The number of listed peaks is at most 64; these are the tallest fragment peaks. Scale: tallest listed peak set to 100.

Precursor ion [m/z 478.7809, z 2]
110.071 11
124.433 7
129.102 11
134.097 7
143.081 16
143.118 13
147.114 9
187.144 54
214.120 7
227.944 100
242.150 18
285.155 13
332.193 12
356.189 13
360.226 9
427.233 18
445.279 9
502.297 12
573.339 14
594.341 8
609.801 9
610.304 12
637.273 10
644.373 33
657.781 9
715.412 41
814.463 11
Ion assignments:
  129.102 y_1-H2O
  143.081 b_2
  147.114 y_1
  214.120 int AAA
  242.150 b_3
  285.155 int AAAA
  360.226 y_4
  502.297 y_6
  573.339 y_7
  644.373 y_8
  715.412 y_9
  814.463 y_10
Candidate sequences:
  AAVAAAAAAAAK (prob. 99%)
Chemical formula: C41H73N13O13
Theoretical neutral mass: 955.5451 Da
Cleavages seen: 7 of 11
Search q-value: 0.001
Taxon: Heterocephalus glaber
Precursor neutral mass: 955.547 Da

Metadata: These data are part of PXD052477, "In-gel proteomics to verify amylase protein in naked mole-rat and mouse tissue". Species listed for the study: Mus musculus and Heterocephalus glaber. Sample details: extract: in-gel tryptic digest. The digestion used trypsin. The peptide ions were fragmented by HCD; the mass spectrometer was Orbitrap Exploris 480.